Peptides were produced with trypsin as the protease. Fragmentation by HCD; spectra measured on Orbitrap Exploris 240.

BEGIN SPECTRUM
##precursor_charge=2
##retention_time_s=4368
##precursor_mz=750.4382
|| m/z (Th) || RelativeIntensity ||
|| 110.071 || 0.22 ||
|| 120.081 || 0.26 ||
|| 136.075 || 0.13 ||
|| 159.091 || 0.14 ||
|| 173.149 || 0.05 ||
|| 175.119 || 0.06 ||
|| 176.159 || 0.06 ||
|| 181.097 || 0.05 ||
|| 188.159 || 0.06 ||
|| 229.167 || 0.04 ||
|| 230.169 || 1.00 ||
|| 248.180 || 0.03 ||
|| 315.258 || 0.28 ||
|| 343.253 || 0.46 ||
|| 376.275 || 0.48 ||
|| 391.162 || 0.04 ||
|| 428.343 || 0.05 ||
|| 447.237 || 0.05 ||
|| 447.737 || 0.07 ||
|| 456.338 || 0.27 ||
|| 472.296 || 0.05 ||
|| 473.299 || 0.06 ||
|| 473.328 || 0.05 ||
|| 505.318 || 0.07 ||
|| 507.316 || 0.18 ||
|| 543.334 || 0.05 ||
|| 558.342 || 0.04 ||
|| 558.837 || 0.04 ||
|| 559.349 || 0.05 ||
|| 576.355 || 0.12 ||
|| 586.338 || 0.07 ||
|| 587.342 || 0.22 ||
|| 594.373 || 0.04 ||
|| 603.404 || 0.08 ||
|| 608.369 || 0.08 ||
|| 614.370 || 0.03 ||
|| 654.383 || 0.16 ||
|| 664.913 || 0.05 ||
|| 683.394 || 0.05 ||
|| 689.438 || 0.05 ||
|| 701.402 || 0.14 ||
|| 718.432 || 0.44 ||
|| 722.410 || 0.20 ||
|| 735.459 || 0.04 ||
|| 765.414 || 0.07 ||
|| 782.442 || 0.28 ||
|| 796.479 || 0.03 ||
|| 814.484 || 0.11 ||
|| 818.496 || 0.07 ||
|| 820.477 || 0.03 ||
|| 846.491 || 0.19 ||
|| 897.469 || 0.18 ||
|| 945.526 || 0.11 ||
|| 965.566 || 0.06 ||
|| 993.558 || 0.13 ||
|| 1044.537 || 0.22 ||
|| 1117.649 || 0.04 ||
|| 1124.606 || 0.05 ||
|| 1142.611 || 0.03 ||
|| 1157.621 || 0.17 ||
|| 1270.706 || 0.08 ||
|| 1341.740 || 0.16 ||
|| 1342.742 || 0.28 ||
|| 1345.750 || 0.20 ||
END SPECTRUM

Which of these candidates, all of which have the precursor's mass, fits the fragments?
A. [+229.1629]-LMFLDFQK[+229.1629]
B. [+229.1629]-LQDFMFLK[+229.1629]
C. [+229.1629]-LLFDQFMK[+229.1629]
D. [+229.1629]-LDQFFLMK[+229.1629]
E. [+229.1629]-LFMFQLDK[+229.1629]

[+229.1629]-LLFDQFMK[+229.1629], choice C.

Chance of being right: 99%
Assignments:
cleaved tag	230.169
y1	376.275
b1	343.253
b4	718.432
y4	782.442
a1	315.258
b2	456.338
imm. F	120.081
y6	1044.537
b5	846.491
y5	897.469
y2	507.316
y7	1157.621
y3	654.383
b6	993.558
b3	603.404
y4-NH3	765.414
a5	818.496
a6	965.566
b7	1124.606
a2	428.343
int(FDQ)	391.162